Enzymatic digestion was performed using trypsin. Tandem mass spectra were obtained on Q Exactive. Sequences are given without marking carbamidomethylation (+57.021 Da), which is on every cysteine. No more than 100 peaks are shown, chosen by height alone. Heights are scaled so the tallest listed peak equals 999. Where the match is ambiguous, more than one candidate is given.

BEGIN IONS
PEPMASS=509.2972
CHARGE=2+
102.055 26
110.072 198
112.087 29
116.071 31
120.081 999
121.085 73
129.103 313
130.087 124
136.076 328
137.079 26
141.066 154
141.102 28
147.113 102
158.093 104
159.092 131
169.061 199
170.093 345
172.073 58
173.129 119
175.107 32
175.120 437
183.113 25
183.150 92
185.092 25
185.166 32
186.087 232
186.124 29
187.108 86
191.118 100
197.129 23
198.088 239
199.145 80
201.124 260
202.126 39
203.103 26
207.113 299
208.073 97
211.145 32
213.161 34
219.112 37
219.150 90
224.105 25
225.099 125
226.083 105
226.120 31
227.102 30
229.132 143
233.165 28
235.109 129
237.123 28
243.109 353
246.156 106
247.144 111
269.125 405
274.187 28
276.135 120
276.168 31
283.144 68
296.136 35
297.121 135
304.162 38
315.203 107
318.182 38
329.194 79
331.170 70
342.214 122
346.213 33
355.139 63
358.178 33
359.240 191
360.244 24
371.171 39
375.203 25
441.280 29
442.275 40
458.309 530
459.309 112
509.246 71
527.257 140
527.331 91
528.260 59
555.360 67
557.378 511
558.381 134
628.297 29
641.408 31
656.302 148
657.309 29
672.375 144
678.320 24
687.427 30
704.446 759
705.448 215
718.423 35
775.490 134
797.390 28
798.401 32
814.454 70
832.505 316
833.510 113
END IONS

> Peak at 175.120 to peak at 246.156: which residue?
Gap 71.036: alanine (A), residue mass 71.037.

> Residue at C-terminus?
R, that is, arginine.

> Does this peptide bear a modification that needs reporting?
Modifications to report: none.

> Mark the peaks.
175.120 = y1+ | 246.156 = y2+ | 359.240 = y3+ | 458.309 = y4+ | 557.378 = y5+ | 704.446 = y6+ | 775.490 = y7+ | 832.505 = y8+ | 186.087 = b2+ | 243.109 = b3+ | 229.132 = y2-NH3+ | 342.214 = y3-NH3+ | 441.280 = y4-NH3+ | 169.061 = b2-NH3+ | 225.099 = b3-H2O+ | 226.083 = b3-NH3+ | 296.136 = b4-H2O+ | 297.121 = b4-NH3+ | 158.093 = a2+ | 172.073 = NG internal | 185.166 = VL-CO internal | 191.118 = AF-CO internal | 199.145 = VV internal | 213.161 = VL internal | 219.112 = AF internal | 219.150 = FV-CO internal | 247.144 = FV internal | 276.135 = GAF internal | 318.182 = AFV internal | 346.213 = FVV internal | 375.203 = GAFV internal | 112.087 = Imm-R-NH3 | 120.081 = Imm-F | 121.085 = Imm-F iso1 | 360.244 = y3+ iso1 | 459.309 = y4+ iso1 | 558.381 = y5+ iso1 | 705.448 = y6+ iso1 | 833.510 = y8+ iso1

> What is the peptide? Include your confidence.
ANGAFVVLAR - 0.99

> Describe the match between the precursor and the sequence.
The mass error is +3.1 ppm, as the calculated m/z is 509.2956.

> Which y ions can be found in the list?
y1, y2, y3, y4, y5, y6, y7 and y8.

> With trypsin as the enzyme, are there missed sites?
There are none.

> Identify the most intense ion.
m/z 120.081 is Imm-F: the immonium ion of phenylalanine.